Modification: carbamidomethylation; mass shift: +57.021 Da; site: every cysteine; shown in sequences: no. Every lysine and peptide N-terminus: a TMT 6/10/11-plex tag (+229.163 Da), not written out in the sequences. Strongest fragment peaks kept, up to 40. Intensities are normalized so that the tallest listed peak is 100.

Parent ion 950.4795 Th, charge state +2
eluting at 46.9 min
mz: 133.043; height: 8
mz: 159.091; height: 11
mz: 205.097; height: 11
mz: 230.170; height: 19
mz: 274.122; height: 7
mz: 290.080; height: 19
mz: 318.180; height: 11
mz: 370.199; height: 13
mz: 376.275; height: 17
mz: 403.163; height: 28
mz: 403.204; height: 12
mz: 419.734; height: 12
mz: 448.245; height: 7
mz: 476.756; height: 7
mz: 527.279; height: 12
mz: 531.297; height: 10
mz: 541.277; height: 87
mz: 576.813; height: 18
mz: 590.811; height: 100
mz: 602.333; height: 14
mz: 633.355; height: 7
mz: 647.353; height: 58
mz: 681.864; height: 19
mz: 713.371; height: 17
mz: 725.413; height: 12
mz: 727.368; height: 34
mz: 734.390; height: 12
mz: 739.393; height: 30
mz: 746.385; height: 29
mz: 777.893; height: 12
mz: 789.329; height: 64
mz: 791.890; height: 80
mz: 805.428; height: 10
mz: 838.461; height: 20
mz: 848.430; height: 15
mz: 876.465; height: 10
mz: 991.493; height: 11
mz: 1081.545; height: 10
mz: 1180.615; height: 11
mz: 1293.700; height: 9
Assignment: ATEAHVGGEVLCEIW
Certainty: secure, 99%
Next best: none close
Modifications: only the fixed ones
Chemical formula: C81[13C]4H131N20[15N]O26S
Monoisotopic mass: 1898.9399 Da
Intensity explained: 68%
Cleavages seen: 12 of 14
Peaks accounted for:
* 133.043 = C(cam) immonium
* 159.091 = W immonium
* 205.097 = y1
* 230.170 = whole tag
* 274.122 = internal-LC
* 290.080 = internal-CE
* 318.180 = y2
* 403.163 = internal-LCE
* 448.245 = b7^2
* 476.756 = b8^2
* 531.297 = b3
* 541.277 = b9^2
* 590.811 = b10^2
* 602.333 = b4
* 647.353 = b11^2
* 727.368 = b12^2
* 739.393 = b5
* 791.890 = b13^2
* 838.461 = b6
* 848.430 = b14^2
* 1081.545 = b9
* 1180.615 = b10
* 1293.700 = b11

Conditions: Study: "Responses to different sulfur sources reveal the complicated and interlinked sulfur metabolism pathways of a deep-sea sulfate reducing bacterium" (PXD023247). The sample under study is from Oceanidesulfovibrio marinus. Conditions of this sample: run type: fraction series; strain: CS1; material: cells. The protease used was trypsin. Spectra were recorded on Q Exactive Plus using HCD fragmentation.